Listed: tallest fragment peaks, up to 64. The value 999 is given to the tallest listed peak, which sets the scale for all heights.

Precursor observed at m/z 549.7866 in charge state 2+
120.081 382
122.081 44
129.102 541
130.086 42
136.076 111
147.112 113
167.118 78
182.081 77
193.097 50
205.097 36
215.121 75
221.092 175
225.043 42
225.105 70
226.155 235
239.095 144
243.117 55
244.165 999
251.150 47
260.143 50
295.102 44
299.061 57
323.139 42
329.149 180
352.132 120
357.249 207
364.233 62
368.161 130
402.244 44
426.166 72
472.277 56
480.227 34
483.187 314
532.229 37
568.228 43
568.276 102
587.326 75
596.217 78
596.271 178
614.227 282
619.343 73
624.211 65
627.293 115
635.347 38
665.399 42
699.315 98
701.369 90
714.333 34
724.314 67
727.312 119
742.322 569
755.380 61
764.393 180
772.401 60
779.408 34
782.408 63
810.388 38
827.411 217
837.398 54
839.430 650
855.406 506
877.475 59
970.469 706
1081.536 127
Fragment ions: 147.112 is y1, 244.165 is y2, 357.249 is y3, 472.277 is y4, 619.343 is y5, 782.408 is y6, 839.430 is y7, 970.469 is y8, 260.143 is b2, 480.227 is b4, 627.293 is b5, 742.322 is b6, 855.406 is b7, 129.102 is y1-H2O, 130.086 is y1-NH3, 226.155 is y2-H2O, 764.393 is y6-H2O, 243.117 is b2-NH3, 724.314 is b6-H2O, 837.398 is b7-H2O, 827.411 is a7, 193.097 is int(GY-CO), 221.092 is int(GY), 352.132 is int(MGY), 368.161 is int(GYF), 426.166 is int(YFD), 483.187 is int(GYFD), 120.081 is immonium F, 136.076 is immonium Y
Best candidate: KMGYFDIPK (prob. 0.99)
Modified residues: none; Monoisotopic mass: 1097.5580 Da; Precursor error: +0.6 ppm; Matched intensity: 72%; Bond coverage: 8 of 8; Species: Staphylococcus aureus; Stretches of unproven order: none

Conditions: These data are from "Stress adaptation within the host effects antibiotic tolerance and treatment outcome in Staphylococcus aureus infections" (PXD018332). The sample is from Staphylococcus aureus. The study asks how host-mediated stress (acidic pH, neutrophils, murine abscesses) and antibiotic treatment promote antibiotic-tolerant persisters in Staphylococcus aureus. Proteomics of insoluble protein fractions was used to link protein aggregation with dormancy and regrowth. Insoluble protein fraction digested with trypsin by microwave-assisted digestion (60°C, 30 min), dried, dissolved in 0.1% formic acid; nanoAcquity UPLC coupled to Q Exactive, HCD fragmentation. Sample conditions: extract: insoluble protein fraction, trypsin digest. Digestion protease: trypsin. Spectrometer: Q Exactive.